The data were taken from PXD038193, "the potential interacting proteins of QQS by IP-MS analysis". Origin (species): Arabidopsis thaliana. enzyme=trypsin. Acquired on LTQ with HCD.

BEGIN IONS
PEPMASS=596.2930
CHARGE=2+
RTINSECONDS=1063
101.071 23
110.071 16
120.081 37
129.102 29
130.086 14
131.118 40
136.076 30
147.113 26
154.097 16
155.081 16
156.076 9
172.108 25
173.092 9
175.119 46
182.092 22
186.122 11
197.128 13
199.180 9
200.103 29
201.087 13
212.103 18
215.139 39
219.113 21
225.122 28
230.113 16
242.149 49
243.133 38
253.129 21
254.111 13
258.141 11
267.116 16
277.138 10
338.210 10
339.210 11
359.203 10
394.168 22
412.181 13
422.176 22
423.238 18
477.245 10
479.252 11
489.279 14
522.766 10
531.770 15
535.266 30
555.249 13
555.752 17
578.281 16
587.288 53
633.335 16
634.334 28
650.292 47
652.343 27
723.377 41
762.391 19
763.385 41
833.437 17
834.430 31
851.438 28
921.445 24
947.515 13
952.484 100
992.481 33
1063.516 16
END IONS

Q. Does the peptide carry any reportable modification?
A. Yes, report carbamidomethylation on C10.

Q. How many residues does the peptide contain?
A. It contains 11 residues.

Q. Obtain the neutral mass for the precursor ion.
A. In daltons, 1190.571, from (m/z − 1.00728) × 2.

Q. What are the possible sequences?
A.
1. QAAGTIDISC[Carbamidomethyl]R	99%

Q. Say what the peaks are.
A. {"587.29": "precursor-H2O++", "650.29": "y_5+", "175.12": "y_1+", "992.48": "y_9+", "535.27": "y_4+", "200.10": "b_2+", "172.11": "a_2+", "921.45": "y_8+", "101.07": "a_1+", "182.09": "b_2-H2O+", "253.13": "b_3-H2O+", "212.10": "int. AGT-H2O", "1063.52": "y_10+", "230.11": "int. AGT", "412.18": "b_5-NH3+", "254.11": "b_3-NH3+"}

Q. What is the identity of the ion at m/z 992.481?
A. What appears at m/z 992.481 is y_9+, namely the last 9 residues (AGTIDISCR), charge 1+.

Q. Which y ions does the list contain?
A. y1, y4, y5, y8, y9 and y10.